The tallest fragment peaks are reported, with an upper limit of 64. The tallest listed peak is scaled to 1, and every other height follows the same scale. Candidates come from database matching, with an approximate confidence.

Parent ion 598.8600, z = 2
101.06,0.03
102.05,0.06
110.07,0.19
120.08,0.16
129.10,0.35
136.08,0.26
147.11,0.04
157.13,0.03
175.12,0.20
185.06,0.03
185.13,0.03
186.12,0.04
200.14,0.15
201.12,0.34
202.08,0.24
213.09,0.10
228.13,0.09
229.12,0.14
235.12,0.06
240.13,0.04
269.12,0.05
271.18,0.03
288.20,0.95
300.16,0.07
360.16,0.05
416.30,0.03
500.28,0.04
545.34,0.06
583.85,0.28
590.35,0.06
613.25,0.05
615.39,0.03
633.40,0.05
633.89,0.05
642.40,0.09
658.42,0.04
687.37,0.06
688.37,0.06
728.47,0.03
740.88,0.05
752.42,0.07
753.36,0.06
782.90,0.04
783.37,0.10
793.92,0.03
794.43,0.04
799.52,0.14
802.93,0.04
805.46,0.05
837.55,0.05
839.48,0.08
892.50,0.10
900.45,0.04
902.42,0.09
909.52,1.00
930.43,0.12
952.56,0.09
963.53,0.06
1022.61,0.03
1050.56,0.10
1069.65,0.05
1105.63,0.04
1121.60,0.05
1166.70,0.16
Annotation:
| m/z | ion |
|---|---|
| 175.12 | y1 +R |
| 288.20 | y2 +L |
| 500.28 | y4 +PD |
| 228.13 | b2 +NI |
| 909.52 | b8 |
| 1022.61 | b9 +L |
| 271.18 | y2-NH3 |
| 839.48 | y7-NH3 |
| 952.56 | y8-NH3 |
| 892.50 | b8-NH3 |
| 200.14 | a2 |
| 590.35 | precursor-NH3 2+ |
Leading candidate: NILSLRPDLR
Posterior probability: 0.90
Molecular formula: C52H93N17O15 | Calculated monoisotopic mass: 1195.7037 Da | Bond coverage: 4 of 9 | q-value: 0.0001 | Species: Akkermansia muciniphila | Residues the ladder does not order: N1-I2, L3-R6, P7-D8

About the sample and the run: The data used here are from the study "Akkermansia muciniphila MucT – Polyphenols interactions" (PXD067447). Sampled organism(s): Akkermansia muciniphila ATCC BAA-835. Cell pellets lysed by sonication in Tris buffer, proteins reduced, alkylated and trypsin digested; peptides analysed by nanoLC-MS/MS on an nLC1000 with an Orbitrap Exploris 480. Experimental condition: strain: MucT (ATCC BAA-835); material: cells; medium: basal medium; treatment: vehicle control; time: 21 h. Peptides were produced with trypsin as the protease. Recorded with HCD fragmentation (instrument: Orbitrap Exploris 480).